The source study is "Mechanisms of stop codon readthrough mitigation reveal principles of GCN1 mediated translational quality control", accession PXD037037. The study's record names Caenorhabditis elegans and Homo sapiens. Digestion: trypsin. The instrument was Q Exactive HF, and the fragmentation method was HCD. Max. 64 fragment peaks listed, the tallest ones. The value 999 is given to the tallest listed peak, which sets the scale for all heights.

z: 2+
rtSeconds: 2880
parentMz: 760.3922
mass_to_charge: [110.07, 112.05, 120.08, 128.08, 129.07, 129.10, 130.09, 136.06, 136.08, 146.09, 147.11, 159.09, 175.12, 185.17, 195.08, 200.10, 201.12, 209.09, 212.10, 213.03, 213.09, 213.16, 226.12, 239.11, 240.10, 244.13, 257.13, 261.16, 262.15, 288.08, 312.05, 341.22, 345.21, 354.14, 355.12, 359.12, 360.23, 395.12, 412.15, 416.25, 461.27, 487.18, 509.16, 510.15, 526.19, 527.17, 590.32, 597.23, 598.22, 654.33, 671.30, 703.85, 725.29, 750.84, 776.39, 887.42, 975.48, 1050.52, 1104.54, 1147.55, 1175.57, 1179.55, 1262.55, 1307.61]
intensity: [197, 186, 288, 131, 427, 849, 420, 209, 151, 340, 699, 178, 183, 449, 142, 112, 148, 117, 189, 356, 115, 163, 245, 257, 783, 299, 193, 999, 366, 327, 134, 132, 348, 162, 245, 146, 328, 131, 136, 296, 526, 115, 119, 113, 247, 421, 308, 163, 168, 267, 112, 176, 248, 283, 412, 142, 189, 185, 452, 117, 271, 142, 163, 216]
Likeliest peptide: IVQESERFDAPTK (confidence 99%)
Precursor error: +1.3 ppm
Protein: Signal recognition particle subunit SRP68 (srpa-68, Q20822)
Organism: Caenorhabditis elegans
Residues whose order the peaks leave open: S5-D9, P11-T12
Peak labels: 147.11 (y(1)+); 345.21 (y(3)+); 416.25 (y(4)+); 1050.52 (y(9)+); 1179.55 (y(10)+); 1307.61 (y(11)+); 654.33 (y(11)++); 703.85 (y(12)++); 213.16 (b(2)+); 341.22 (b(3)+); 1104.54 (b(9)+); 1175.57 (b(10)+); 129.10 (y(1)-H2O+); 130.09 (y(1)-NH3+); 185.17 (a(2)+); 120.08 (F immonium)
Probably co-isolated: QQDGDAQWETVNK, 2+, precursor 759.85. Ions: 257.13 (b(2)+); 261.16 (y(2)+); 360.23 (y(3)+); 461.27 (y(4)+); 590.32 (y(5)+); 776.39 (y(6)+)